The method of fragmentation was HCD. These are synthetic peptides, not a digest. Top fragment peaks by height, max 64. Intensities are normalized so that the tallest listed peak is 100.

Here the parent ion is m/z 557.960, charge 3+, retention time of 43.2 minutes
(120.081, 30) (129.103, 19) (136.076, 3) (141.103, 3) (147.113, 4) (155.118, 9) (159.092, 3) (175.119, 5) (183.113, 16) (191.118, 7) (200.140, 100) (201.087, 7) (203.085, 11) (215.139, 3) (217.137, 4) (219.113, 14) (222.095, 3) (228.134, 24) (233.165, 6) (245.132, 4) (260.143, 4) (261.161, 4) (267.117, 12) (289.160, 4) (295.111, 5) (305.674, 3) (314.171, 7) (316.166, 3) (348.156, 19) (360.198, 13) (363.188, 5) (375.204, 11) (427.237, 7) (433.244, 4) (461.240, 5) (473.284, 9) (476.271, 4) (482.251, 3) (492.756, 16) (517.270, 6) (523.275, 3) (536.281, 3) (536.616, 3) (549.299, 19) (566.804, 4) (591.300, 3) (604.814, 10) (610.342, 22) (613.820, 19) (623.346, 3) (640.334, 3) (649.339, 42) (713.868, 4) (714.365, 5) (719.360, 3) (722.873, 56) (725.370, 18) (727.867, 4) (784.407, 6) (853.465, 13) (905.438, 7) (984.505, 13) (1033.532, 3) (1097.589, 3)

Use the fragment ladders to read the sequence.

In neutral form, the 3+ precursor at m/z 557.960 has a mass of 1670.858 Da.

The y series goes from the C-terminus, and its starting value is water plus a proton (19.018):
y1 175.119: +156.101 = R
y2 289.160: +114.041 = N
y3 360.198: +71.038 = A
y4 473.284: +113.086 = L/I
y5 610.342: +137.058 = H
y6 725.370: +115.028 = D
y7 853.465: +128.095 = K
y8 984.505: +131.040 = M
y9 1097.589: +113.084 = L/I
Intact peptide (MH+) less the final y ion: 574.28 = a gap that this step does not resolve

Here is the b series, read from the N-terminus and starting from a proton (1.007):
b2 228.134: +227.127 = maybe A + R, or L/I + N, or Q + V; order not shown
b3 375.204: +147.070 = F

Joining the ladders at b 375.204 and y 1097.589: 200.08 = maybe A + E; order not shown

What the steps support is [227.127 Da]F[200.08 Da]LMKDHLANR; they leave the rest open. L = Leu or Ile.

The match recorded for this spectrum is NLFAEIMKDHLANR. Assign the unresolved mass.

- NL: calculated 227.127, observed 227.127
- AE: calculated 200.080, observed 200.08
Peptide mass: 1670.856 Da (calculated).

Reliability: 0.99
Explained peaks: 200.140 a2, 722.873 y12^2+, 649.339 y11^2+, 120.081 imm. F, 228.134 b2, 610.342 y5, 549.299 y9^2+, 613.820 y10^2+, 348.156 internal-FAE, 725.370 y6, 492.756 y8^2+, 219.113 internal-FA, 360.198 y3, 984.505 y8, 853.465 y7, 375.204 b3, 604.814 y10-H2O^2+, 473.284 y4, 314.171 internal-AEI, 201.087 internal-AE, 191.118 internal-FA-CO, 427.237 y7^2+, 233.165 internal-LF-CO, 175.119 y1, 461.240 internal-LFAE, 363.188 y6^2+, 714.365 y12-NH3^2+, 289.160 y2, 261.161 internal-LF, 217.137 internal-IM-CO, 713.868 y12-H2O^2+, 245.132 internal-IM, 260.143 internal-MK, 482.251 y12^3+, 1097.589 y9, 640.334 y11-H2O^2+, 305.674 y5^2+